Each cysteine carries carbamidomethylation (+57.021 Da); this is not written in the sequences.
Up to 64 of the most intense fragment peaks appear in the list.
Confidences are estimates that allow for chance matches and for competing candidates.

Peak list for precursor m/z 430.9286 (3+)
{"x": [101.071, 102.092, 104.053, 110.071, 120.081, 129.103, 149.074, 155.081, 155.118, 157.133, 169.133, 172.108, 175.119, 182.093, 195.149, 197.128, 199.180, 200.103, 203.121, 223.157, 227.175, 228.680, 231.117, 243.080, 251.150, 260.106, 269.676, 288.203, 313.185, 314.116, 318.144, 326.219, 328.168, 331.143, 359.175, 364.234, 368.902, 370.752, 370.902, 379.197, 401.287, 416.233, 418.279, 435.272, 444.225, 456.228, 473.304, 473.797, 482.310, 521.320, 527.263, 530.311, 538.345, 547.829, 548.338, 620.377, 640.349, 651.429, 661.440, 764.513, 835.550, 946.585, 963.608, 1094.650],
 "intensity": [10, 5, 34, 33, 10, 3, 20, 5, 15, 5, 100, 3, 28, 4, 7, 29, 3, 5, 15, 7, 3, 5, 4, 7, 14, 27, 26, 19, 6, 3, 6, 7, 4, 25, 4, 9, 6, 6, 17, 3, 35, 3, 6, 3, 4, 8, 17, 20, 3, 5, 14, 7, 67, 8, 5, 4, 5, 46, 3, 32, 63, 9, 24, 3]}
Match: PVMQALLHIIR, 99%
Formula: C59H103N17O13S
Calculated monoisotopic mass: 1289.7642 Da
Mass error: -0.2 ppm
Share of listed intensity explained: 82%
Bond coverage: 9 of 10
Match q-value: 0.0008
Source protein: Importin-7 (IPO7, O95373)
Residues: 541-551
Observed mass: 1289.764 Da
Residues whose order the peaks leave open: P1-V2
Identified fragments: 175.12 y1, 288.20 y2, 401.29 y3, 538.35 y4, 269.68 y4 2+, 651.43 y5, 326.22 y5 2+, 764.51 y6, 835.55 y7, 418.28 y7 2+, 963.61 y8, 482.31 y8 2+, 1094.65 y9, 547.83 y9 2+, 197.13 b2, 328.17 b3, 456.23 b4, 527.26 b5, 640.35 b6, 521.32 y4-NH3, 946.59 y8-NH3, 473.80 y8-NH3 2+, 169.13 a2, 172.11 int QA-CO, 199.18 int LL-CO, 200.10 int QA, 203.12 int VM-CO, 223.16 int LH-CO, 227.18 int LL, 231.12 int VM, 251.15 int LH, 260.11 int MQ, 313.19 int QAL, 331.14 int MQA, 359.18 int VMQ, 364.23 int LLH, 435.27 int ALLH, 444.23 int MQAL, 101.07 imm Q, 104.05 imm M, 110.07 imm H

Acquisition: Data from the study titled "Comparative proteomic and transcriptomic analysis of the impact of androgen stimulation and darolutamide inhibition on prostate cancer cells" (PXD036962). Sample organism: Homo sapiens. Sample conditions: strain: VCaP; material: prostate cancer cell line. Enzyme used for proteolysis: trypsin. Note that the data were acquired on Q Exactive Plus with HCD fragmentation.